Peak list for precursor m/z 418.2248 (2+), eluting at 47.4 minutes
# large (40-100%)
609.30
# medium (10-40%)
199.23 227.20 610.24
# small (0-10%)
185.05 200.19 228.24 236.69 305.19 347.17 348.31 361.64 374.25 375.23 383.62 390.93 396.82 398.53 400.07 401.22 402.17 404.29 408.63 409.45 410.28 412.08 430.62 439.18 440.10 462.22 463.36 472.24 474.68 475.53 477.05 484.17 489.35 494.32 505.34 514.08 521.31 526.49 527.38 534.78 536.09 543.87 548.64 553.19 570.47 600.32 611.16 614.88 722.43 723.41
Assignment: LLFDGDR [very likely, 95%]
PTMs: none
Precursor mass error: +13.7 ppm
Observed mass: 834.435 Da
Order not fixed by the main ion series: G5-R7
Ion assignments: 609.30 y5+ | 227.20 b2+ | 199.23 a2+ | 610.24 y5+ iso1 | 462.22 y4+ | 374.25 b3+ | 347.17 y3+ | 305.19 y5++ | 722.43 y6+ | 489.35 b4+ | 463.36 y4+ iso1 | 375.23 b3+ iso1 | 723.41 y6+ iso1

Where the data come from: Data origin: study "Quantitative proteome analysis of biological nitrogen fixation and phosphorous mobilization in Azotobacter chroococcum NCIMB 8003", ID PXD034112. Label-free quantitative proteomics of the free-living diazotroph Azotobacter chroococcum grown under nitrogen-fixing (diazotrophic) and/or phosphorus-mobilizing conditions. Cells were sampled at matched growth and consumption rates to compare proteome changes between conditions. The dataset was later reanalysed to test how statistical methods affect functional enrichment. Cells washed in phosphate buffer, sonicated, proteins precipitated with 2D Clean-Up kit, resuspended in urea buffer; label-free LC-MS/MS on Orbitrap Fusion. The proteins were cleaved with trypsin. Spectra were acquired by CID fragmentation; the instrument was Orbitrap Fusion. Low-resolution MS/MS; allow 0.5 m/z on fragment masses.